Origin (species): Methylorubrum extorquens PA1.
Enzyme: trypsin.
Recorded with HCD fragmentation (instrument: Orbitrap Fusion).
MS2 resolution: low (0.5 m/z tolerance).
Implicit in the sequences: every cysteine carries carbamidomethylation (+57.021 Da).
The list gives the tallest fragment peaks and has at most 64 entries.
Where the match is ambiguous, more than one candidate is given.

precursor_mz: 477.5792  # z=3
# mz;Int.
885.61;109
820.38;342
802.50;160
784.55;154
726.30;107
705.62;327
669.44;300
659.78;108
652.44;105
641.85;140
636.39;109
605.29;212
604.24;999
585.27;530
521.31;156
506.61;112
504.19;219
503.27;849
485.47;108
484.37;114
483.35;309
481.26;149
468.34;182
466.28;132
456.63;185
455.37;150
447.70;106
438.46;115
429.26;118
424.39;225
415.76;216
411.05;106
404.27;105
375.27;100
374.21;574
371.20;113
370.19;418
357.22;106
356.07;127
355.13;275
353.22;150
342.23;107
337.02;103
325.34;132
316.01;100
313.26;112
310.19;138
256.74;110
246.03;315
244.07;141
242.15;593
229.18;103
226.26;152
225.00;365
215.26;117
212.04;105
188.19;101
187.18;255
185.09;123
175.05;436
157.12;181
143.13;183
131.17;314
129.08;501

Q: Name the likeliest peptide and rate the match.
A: LQAGLQDTTEQAR - 99%

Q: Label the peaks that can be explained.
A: 175.05 is y1 | 246.03 is y2 | 374.21 is y3 | 503.27 is y4 | 604.24 is y5 | 820.38 is y7 | 659.78 is y12 2+ | 242.15 is b2 | 313.26 is b3 | 370.19 is b4 | 483.35 is b5 | 726.30 is b7 | 342.23 is a4 | 157.12 is y1-H2O or b3 2+ | 353.22 is y6 2+ or b4-NH3 | 371.20 is b4 iso1 | 375.27 is y3 iso1 | 484.37 is b5 iso1 | 504.19 is y4 iso1 | 605.29 is y5 iso1

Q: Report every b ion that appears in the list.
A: b2, b3, b4, b5 and b7.